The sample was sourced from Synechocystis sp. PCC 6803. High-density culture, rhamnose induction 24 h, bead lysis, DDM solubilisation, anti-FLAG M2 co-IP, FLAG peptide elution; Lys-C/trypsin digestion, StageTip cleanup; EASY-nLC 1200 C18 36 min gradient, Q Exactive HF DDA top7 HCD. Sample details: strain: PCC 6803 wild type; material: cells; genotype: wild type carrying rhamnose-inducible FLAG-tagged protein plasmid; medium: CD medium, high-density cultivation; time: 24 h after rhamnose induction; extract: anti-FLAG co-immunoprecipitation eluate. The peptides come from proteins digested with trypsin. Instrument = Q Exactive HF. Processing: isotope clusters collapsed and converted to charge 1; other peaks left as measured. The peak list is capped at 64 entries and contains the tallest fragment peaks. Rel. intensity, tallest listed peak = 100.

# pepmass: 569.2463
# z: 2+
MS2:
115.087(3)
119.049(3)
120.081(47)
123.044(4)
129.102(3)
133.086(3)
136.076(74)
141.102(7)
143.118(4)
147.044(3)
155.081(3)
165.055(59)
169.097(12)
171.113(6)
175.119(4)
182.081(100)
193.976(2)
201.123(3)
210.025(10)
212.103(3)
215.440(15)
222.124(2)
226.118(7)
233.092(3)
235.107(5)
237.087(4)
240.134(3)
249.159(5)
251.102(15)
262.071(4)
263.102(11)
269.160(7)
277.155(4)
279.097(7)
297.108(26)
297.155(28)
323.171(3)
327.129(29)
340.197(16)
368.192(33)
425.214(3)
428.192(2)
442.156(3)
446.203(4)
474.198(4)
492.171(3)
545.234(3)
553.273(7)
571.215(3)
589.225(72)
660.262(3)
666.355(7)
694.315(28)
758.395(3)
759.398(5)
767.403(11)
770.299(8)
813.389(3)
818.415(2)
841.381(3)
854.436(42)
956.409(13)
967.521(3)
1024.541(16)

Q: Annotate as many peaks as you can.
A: immonium F at 120.081, immonium Y at 136.076, a2 at 141.102, internal PG at 155.081, b2 at 169.097, y1 at 182.081, internal PGG at 212.103, b3-H2O at 222.124, internal PAG at 226.118, internal DF-CO at 235.107, b3 at 240.134, internal DF at 263.102, a4 at 269.160, y2-H2O at 279.097, y2 at 297.108, b4 at 297.155, internal PGGD at 327.129, a5 at 340.197, b5 at 368.192, internal PGGDF at 474.198, internal PGGDFD at 589.225, b9 at 694.315, y7 at 770.299, a10 at 813.389, b10 at 841.381, b11 at 956.409

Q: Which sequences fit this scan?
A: APAGAPGGDFDY [99%]